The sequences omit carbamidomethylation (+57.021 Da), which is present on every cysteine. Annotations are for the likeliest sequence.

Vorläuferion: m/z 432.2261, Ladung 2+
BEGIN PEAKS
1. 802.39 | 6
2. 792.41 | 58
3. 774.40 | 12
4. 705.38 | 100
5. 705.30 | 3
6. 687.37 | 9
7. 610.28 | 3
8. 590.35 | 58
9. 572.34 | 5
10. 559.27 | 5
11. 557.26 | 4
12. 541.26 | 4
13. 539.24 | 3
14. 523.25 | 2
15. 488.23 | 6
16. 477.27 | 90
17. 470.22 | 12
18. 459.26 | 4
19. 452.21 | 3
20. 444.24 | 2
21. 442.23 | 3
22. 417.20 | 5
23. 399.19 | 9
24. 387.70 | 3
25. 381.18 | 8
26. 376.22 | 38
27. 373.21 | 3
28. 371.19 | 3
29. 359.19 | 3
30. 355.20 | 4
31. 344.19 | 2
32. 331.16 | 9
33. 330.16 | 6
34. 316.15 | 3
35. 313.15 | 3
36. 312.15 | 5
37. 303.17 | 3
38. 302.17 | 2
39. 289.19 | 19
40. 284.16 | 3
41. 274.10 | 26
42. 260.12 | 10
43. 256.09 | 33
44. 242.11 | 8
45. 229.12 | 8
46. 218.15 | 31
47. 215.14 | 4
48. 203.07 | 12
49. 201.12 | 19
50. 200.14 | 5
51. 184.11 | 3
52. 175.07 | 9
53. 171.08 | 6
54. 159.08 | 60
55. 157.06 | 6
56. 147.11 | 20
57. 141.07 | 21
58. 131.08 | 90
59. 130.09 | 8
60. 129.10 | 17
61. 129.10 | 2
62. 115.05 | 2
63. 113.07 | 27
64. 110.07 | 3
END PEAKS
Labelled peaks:
  129.10 y1-18
  130.09 y1-17
  131.08 a2
  141.07 b2-18
  147.11 y1
  159.08 b2
  175.07 internal-SD-28
  200.14 y2-18
  201.12 y2-17
  203.07 internal-SD
  215.14 internal-LT
  218.15 y2
  229.12 internal-DL
  242.11 internal-TSA-18
  256.09 b3-18
  260.12 internal-TSA
  274.10 b3
  284.16 internal-LTS-18
  289.19 y3
  302.17 internal-LTS
  312.15 internal-DLT-18
  316.15 internal-SDL
  330.16 internal-DLT
  331.16 internal-TSAA
  344.19 y7-18^2+
  359.19 y4-17
  373.21 internal-LTSA
  376.22 y4
  387.70 y8-18^2+
  417.20 internal-SDLT
  459.26 y5-18
  470.22 b5-18
  477.27 y5
  488.23 b5
  557.26 b6-18
  572.34 y6-18
  590.35 y6
  687.37 y7-18
  705.38 y7
  774.40 y8-18
  792.41 y8
Sequence: ASDLTSAAK - near certain
Monoisotopic mass: 862.4396 Da
Matched intensity: 88%
Order not shown by the fragments: none

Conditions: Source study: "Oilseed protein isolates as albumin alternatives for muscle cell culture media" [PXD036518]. Sample conditions: organism: Brassica napus; material: rapeseed protein isolate; extract: alkaline extraction, acid precipitation, soluble at pH 7.2, ultrafiltration 3 kDa. Cleaved with trypsin. The peptide ions were fragmented by HCD; the mass spectrometer was Orbitrap Exploris 480.